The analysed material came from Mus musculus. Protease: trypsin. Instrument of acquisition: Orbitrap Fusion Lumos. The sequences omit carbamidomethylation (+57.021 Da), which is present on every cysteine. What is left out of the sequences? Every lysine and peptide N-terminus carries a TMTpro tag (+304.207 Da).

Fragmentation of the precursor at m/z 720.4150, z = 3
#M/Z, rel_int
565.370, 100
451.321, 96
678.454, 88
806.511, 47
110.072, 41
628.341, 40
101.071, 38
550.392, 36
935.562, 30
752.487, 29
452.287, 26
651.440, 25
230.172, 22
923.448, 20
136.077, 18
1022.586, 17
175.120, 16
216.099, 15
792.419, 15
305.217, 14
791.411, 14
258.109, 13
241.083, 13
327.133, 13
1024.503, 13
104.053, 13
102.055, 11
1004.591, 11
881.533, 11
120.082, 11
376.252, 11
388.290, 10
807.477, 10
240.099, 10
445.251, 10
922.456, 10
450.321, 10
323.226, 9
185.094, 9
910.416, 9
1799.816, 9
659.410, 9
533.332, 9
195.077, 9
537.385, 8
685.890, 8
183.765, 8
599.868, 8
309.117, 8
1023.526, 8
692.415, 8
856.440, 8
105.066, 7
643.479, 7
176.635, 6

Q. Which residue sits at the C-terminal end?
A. K (lysine).

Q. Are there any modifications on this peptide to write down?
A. No reportable modification.

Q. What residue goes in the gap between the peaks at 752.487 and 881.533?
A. Peak-to-peak difference 129.046; matches glutamate (E), residue mass 129.043.

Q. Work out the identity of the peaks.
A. 451.321 y(1)+ +K, 550.392 y(2)+ +V, 651.440 y(3)+ +T, 752.487 y(4)+ +T, 881.533 y(5)+ +E, 452.287 b(1)+ +F, 565.370 b(2)+ +L, 678.454 b(3)+ +L, 806.511 b(4)+ +Q, 935.562 b(5)+ +E, 1022.586 b(6)+ +S, 216.099 internal SQ, 240.099 internal QE-H2O, 258.109 internal QE, 101.071 Q immonium, 102.055 E immonium, 120.082 F immonium, 305.217 cleaved tag

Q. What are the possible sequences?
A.
1) FLLQESQQETTVK (confidence 0.99)

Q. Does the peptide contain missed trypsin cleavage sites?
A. There are none.

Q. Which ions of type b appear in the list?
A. b1, b2, b3, b4, b5 and b6.